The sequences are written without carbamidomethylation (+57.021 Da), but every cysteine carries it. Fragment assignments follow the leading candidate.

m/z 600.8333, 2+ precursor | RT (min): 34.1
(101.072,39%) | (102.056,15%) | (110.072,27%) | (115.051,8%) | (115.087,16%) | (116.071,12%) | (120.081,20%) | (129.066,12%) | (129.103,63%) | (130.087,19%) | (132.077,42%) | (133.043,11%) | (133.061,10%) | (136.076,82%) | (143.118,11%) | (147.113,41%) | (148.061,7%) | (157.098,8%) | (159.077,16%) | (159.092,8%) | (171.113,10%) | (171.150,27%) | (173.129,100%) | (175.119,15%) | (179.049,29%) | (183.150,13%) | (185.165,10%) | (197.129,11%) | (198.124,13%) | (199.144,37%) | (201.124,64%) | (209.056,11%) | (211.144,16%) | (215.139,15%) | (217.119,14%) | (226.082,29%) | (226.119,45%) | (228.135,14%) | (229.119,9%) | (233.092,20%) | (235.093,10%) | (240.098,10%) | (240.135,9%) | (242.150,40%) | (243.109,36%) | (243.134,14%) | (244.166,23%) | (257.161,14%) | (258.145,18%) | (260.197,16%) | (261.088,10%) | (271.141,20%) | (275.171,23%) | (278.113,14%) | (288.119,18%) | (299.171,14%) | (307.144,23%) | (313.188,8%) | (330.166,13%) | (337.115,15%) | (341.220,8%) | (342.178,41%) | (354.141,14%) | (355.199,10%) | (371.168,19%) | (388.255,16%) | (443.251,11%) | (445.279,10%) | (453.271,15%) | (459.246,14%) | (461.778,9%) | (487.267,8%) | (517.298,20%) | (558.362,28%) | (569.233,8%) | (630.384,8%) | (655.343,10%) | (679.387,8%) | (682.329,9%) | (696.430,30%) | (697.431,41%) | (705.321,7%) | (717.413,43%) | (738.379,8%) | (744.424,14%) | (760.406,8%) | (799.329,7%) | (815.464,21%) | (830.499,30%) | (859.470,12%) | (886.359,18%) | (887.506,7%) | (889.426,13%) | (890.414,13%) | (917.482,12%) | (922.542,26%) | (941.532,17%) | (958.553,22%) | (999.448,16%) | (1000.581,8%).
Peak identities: 101.072: imm. Q; 102.056: imm. E; 129.103: y1-H2O; 130.087: y1-NH3; 147.113: y1; 226.082: b2-NH3; 243.109: b2; 257.161: y2-H2O; 258.145: y2-NH3; 275.171: y2; 354.141: b3-NH3; 371.168: b3; 388.255: y3; 517.298: y4; 630.384: y5; 717.413: y6; 830.499: y7; 941.532: y8-NH3; 958.553: y8
Proposed peptide: NQQLSLEIQK
Posterior probability: 99%
PTMs: none | Elemental formula: C51H89N15O18 | Mass error: +0.9 ppm | Cleavages seen: 8 of 9 | Protein: Rootletin-like isoform X1 (LOC116290534, A0A6P8HCS5) | Neutral mass: 1199.652 Da | Order not shown by the fragments: N1-Q2

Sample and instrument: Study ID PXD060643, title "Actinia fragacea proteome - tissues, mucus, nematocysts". The sample under study is from Actinia fragacea. The sample: extract: SDT buffer protein extract, trypsin digest. Digest: trypsin. The instrument was Q Exactive HF, and the fragmentation method was HCD.